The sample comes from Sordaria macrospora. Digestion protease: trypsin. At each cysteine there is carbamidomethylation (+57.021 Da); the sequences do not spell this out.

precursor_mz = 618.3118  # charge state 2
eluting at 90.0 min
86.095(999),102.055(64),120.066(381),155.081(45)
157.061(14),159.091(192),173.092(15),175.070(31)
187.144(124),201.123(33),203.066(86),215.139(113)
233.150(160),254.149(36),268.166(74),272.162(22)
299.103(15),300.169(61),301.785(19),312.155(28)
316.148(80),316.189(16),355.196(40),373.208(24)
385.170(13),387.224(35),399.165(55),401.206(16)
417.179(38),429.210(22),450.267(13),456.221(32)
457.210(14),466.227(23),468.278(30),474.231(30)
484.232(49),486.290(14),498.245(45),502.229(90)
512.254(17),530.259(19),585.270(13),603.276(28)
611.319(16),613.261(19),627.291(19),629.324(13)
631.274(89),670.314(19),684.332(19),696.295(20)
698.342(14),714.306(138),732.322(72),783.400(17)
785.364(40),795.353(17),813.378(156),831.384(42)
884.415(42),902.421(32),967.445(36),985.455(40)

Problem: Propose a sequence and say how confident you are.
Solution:
1) SDLWETVATIT [0.99]

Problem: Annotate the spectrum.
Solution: 86.095 Imm-L/I; 120.066 y1+; 159.091 Imm-W; 233.150 y2+; 813.378 b7-H2O+; 714.306 b6-H2O+; 215.139 y2-H2O+; 502.229 b4+; 631.274 b5+; 203.066 b2+; 316.148 b3+; 732.322 b6+; 102.055 y1-H2O+; 300.169 internal LW; 399.165 internal WET-H2O; 155.081 internal AT-H2O; 884.415 b8-H2O+; 831.384 b7+; 985.455 b9-H2O+; 417.179 internal WET; 254.149 internal TVA-H2O; 387.224 y4-H2O+; 201.123 internal TV; 902.421 b8+; 175.070 a2+; 474.231 a4+; 603.276 a5+; 373.208 internal TVAT; 429.210 internal LWE; 272.162 internal TVA; 613.261 b5-H2O+; 530.259 internal LWET; 401.206 internal ETVA; 316.189 y3-H2O+; 173.092 internal AT; 486.290 y5-H2O+

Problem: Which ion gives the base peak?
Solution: The ion Imm-L/I gives the peak at m/z 86.095; it corresponds to the immonium ion of leucine or isoleucine.

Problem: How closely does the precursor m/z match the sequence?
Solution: By calculation the m/z is 618.3113, which means an error of +0.7 ppm.